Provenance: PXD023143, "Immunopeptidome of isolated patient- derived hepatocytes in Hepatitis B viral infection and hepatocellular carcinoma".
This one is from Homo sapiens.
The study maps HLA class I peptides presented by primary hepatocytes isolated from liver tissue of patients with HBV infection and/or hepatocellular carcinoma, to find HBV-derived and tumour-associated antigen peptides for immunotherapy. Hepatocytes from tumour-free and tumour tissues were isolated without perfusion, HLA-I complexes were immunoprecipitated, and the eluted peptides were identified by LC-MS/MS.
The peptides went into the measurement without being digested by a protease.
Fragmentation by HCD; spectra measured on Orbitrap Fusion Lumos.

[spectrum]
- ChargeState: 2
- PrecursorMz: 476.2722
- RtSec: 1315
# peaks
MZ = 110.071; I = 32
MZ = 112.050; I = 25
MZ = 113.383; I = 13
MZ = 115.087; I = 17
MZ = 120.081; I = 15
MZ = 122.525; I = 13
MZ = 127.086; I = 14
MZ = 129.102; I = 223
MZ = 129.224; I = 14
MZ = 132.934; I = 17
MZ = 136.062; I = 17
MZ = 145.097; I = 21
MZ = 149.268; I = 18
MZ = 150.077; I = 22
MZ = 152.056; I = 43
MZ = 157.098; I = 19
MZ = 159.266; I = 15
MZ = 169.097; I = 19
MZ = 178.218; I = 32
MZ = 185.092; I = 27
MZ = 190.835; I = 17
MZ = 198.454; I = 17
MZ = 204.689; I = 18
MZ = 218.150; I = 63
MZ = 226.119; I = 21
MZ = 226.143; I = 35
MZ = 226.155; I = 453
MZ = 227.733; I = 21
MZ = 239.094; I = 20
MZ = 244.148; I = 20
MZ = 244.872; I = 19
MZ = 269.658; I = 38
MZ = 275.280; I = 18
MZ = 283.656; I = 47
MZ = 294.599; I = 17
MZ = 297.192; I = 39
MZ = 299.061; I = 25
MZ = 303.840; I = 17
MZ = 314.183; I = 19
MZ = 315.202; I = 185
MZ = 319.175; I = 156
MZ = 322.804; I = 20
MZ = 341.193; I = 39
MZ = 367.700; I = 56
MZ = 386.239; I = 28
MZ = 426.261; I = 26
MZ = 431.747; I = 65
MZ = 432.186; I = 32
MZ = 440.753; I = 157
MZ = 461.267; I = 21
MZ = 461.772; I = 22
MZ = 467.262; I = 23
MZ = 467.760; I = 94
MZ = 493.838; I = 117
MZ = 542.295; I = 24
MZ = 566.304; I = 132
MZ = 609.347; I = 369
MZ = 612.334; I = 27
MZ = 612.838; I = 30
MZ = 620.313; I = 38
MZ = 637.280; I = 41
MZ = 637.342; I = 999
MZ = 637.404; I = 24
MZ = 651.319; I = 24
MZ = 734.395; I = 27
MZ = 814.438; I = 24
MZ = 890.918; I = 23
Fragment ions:
| m/z | ion |
|---|---|
| 218.150 | y2 +KA |
| 315.202 | y3 +P |
| 386.239 | y4 +A |
| 185.092 | b2 +SP |
| 341.193 | b3 +R |
| 566.304 | b5 +PQ |
| 283.656 | b5++ |
| 637.342 | b6 +A |
| 319.175 | b6++ |
| 734.395 | b7 +P |
| 367.700 | b7++ |
| 431.747 | b8++ +K |
| 297.192 | y3-H2O |
| 620.313 | b6-NH3 |
| 157.098 | a2 |
| 609.347 | a6 |
| 467.262 | precursor-H2O++ |
| 467.760 | precursor-NH3++ |
| 169.097 | int AP |
| 226.119 | int PQ |
| 226.155 | int PK |
Interpretation: SPRPQAPKA
ID confidence: secure, 99%
Molecular formula: C41H70N14O12
Cleavages seen: 6 of 8
Source protein: Nucleolar and coiled-body phosphoprotein 1 (NOLC1, Q14978)
Location: 538-546
Organism: Homo sapiens
Observed mass: 950.530 Da